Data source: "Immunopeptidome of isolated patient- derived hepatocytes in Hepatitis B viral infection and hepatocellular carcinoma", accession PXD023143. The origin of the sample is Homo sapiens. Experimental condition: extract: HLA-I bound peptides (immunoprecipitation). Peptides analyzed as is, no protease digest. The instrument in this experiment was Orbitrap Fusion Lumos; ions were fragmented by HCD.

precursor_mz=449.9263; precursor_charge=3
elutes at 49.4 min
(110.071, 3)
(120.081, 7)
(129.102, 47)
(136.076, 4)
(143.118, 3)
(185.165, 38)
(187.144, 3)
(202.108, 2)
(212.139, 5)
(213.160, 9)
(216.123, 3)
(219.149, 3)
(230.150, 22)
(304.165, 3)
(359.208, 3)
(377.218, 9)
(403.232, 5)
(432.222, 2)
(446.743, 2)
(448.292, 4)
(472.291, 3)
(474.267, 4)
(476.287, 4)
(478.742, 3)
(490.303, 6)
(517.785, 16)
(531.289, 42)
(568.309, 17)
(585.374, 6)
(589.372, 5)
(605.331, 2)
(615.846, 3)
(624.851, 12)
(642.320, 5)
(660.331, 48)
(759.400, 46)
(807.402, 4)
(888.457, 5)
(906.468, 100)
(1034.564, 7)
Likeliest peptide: VLTKFVEGAREV (confident, 99%)
PTMs: none; Molecular formula: C61H102N16O18; Monoisotopic mass: 1346.7558 Da; Share of listed intensity explained: 81%; Cleavages seen: 10 of 11; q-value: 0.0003; Species: Homo sapiens; Measured neutral mass: 1346.757 Da; Order not shown by the fragments: R10-E11
Marked peaks: y3 = 403.232, y4 = 474.267, y5 = 531.289, y6 = 660.331, y7 = 759.400, y8 = 906.468, y9 = 1034.564, y9^2 = 517.785, y10^2 = 568.309, y11^2 = 624.851, b2 = 213.160, b5 = 589.372, b11^2 = 615.846, y6-H2O = 642.320, y8-H2O = 888.457, a2 = 185.165, internal TK-H2O = 212.139, internal TK = 230.150, internal TKF-H2O = 359.208, internal TKF = 377.218, internal TKFV = 476.287, internal LTKF = 490.303, imm F = 120.081